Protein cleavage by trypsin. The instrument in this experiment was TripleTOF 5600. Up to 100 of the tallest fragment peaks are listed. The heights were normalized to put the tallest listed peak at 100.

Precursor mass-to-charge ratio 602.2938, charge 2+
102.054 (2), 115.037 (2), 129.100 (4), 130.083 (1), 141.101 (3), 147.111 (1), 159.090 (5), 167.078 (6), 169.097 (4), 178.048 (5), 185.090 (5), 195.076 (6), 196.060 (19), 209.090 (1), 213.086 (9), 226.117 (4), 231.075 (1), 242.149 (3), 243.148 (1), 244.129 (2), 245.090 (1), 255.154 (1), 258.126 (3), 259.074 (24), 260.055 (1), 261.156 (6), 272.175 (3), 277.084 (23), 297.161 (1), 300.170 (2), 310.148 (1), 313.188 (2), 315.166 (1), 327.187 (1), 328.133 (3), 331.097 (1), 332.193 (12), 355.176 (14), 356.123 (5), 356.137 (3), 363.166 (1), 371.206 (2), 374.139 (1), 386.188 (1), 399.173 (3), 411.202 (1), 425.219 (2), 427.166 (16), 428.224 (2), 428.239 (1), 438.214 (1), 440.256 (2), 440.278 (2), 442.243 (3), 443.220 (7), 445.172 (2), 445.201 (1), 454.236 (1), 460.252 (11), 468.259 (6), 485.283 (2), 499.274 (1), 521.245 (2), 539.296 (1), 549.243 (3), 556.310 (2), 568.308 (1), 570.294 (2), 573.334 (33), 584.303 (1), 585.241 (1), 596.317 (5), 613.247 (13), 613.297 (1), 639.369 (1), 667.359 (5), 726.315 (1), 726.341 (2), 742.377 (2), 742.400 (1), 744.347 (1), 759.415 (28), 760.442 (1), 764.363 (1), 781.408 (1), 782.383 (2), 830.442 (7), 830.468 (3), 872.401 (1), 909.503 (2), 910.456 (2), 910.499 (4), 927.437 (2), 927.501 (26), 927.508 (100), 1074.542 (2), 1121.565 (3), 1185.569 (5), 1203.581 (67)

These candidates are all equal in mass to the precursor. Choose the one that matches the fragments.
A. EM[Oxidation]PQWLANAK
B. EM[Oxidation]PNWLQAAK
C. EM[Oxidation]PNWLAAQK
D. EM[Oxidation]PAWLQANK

D; EM[Oxidation]PAWLQANK.

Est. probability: 99%
Fragment annotation:
* 102.05 = a1
* 129.10 = y1-18
* 147.11 = y1
* 159.09 = imm. W
* 213.09 = b2-64
* 244.13 = y2-17
* 259.07 = b2-18
* 261.16 = y2
* 277.08 = b2
* 313.19 = internal-LQA
* 315.17 = y3-17
* 332.19 = y3
* 355.18 = internal-PAW
* 356.12 = b3-18
* 371.21 = internal-AWL
* 374.14 = b3
* 427.17 = b4-18
* 442.24 = y4-18
* 443.22 = y4-17
* 445.17 = b4
* 460.25 = y4
* 468.26 = internal-PAWL
* 556.31 = y5-17
* 570.29 = prec-64^2
* 573.33 = y5
* 596.32 = internal-PAWLQ
* 613.25 = b5-18
* 667.36 = internal-PAWLQA
* 726.34 = b6-18
* 742.38 = y6-17
* 744.35 = b6
* 759.42 = y6
* 830.44 = y7
* 872.40 = b7
* 927.50 = y8
* 1074.54 = y9
* 1203.58 = prec